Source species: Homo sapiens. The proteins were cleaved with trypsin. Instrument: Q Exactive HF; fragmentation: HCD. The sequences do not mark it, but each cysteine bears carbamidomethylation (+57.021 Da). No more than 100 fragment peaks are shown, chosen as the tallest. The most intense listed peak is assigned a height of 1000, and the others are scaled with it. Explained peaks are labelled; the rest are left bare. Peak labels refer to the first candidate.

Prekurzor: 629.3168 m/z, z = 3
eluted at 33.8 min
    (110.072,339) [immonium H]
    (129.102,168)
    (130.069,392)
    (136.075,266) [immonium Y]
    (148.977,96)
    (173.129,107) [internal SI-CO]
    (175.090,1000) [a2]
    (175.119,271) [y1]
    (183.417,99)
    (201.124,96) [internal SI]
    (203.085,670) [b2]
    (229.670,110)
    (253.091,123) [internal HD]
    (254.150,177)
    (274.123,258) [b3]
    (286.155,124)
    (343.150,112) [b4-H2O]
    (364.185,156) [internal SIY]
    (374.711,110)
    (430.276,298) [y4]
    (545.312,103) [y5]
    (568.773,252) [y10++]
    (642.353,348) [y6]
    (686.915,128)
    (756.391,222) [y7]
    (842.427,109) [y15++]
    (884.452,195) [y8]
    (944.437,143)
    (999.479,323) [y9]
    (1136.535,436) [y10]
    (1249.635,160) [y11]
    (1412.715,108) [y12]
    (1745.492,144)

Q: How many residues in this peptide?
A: Peptide length = 17 residues.

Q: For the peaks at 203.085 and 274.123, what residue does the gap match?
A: The spacing of 71.038 matches alanine (A), whose residue mass is 71.037.

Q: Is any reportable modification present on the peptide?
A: No, there is none to report.

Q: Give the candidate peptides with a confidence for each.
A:
1) MAASIYLHDQNPDAALR (0.90)